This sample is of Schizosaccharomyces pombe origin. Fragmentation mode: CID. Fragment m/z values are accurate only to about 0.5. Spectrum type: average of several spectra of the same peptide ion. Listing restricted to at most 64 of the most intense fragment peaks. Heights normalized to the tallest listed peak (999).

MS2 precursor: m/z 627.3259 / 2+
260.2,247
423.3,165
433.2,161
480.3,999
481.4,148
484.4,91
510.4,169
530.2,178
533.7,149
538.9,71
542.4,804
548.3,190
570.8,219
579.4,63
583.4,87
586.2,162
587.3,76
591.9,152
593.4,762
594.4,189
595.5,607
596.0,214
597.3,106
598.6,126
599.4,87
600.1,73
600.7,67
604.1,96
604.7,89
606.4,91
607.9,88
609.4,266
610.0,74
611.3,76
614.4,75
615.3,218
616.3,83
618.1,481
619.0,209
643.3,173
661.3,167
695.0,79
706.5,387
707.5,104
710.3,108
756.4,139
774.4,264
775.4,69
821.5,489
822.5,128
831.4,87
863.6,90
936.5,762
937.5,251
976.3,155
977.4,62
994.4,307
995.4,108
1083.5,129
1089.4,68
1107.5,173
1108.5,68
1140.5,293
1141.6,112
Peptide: LGM[Oxidation]DDILGYLK 0.99
Formula: C56H92N12O18S
Calculated mass: 1252.6373 Da
From protein: Dolichol-phosphate mannosyltransferase (dpm1, O14466)
Position in protein: 218-228
Organism: Schizosaccharomyces pombe
Peak assignments: 260.2 [y2]; 423.3 [y3]; 480.3 [y4]; 593.4 [y5]; 706.5 [y6]; 821.5 [y7]; 936.5 [y8]; 1083.5 [y9]; 542.4 [y9^2+]; 1140.5 [y10]; 570.8 [y10^2+]; 433.2 [b4]; 548.3 [b5]; 661.3 [b6]; 774.4 [b7]; 831.4 [b8]; 994.4 [b9]; 1107.5 [b10]; 530.2 [b5-H2O]; 643.3 [b6-H2O]; 756.4 [b7-H2O]; 1089.4 [b10-H2O]; 618.1 [prec-H2O^2+]; 481.4 [y4 iso1]; 594.4 [y5 iso1]; 707.5 [y6 iso1]; 775.4 [b7 iso1]; 822.5 [y7 iso1]; 937.5 [y8 iso1]; 995.4 [b9 iso1]; 1108.5 [b10 iso1]; 1141.6 [y10 iso1]